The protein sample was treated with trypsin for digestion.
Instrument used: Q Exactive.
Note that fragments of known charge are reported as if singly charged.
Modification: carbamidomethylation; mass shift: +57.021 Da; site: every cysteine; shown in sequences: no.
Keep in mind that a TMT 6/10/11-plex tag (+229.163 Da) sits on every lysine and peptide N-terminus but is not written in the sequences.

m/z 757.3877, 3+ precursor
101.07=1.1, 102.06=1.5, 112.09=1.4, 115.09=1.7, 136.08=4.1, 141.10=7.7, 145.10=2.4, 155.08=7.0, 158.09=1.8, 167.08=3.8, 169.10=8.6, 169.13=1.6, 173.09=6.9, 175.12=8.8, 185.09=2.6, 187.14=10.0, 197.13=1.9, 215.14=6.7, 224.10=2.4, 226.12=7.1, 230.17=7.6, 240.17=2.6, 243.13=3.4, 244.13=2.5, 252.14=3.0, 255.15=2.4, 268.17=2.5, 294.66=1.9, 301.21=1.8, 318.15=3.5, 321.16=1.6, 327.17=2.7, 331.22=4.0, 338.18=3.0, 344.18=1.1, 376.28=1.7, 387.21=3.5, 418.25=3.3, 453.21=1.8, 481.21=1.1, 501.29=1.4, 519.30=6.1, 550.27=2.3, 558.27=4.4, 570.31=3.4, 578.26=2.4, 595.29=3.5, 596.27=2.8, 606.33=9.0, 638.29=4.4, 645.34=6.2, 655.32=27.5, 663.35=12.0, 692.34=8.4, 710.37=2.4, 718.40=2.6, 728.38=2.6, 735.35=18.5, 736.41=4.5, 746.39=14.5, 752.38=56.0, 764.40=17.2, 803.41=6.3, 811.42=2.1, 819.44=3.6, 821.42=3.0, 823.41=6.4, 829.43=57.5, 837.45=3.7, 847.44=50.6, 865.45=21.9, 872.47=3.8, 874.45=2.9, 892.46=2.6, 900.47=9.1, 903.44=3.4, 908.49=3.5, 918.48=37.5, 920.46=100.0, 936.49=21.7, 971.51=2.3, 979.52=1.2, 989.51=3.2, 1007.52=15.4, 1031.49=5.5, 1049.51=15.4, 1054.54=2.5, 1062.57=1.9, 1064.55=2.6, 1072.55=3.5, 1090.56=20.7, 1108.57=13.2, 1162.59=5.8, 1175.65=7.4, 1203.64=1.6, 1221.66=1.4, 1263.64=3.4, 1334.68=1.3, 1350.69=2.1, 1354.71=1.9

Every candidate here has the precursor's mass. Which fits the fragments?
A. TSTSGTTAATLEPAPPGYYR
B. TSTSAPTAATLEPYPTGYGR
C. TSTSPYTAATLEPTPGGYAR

Candidate A: TSTSGTTAATLEPAPPGYYR.

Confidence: 99%
Peak assignments: 920.46 (y8), 752.38 (y6), 847.44 (b7-18), 918.48 (b8-18), 655.32 (y5), 865.45 (b7), 936.49 (b8), 1090.56 (b10-18), 735.35 (y6-17), 764.40 (b6), 1007.52 (b9), 1049.51 (y9), 746.39 (b6-18), 1108.57 (b10), 663.35 (b5), 187.14 (internal-TL-28), 606.33 (b4), 175.12 (y1), 169.10 (internal-PA), 141.10 (internal-PA-28), 230.17 (intact tag), 226.12 (internal-TAA-18), 155.08 (internal-PG), 173.09 (internal-TA), 215.14 (internal-TL), 823.41 (y7), 645.34 (b5-18), 519.30 (b3), 1162.59 (y10), 1031.49 (y9-18), 736.41 (a6), 558.27 (y4), 638.29 (y5-17), 136.08 (immonium Y), 331.22 (b1), 837.45 (a7), 318.15 (internal-PGY), 908.49 (a8), 243.13 (internal-LE), 1263.64 (y11), 903.44 (y8-17), 418.25 (b2), 989.51 (b9-18), 252.14 (internal-PPG), 338.18 (y2), 244.13 (internal-TAA), 145.10 (internal-TA-28), 578.26 (internal-PPGYY), 1350.69 (b12), 197.13 (internal-TL-18), 158.09 (y1-17), 321.16 (y2-17), 1203.64 (b11-18), 102.06 (immonium E), 112.09 (immonium R-17), 501.29 (b3-18), 1221.66 (b11), 1334.68 (y12), 979.52 (a9), 481.21 (internal-PGYY), 344.18 (internal-TLE)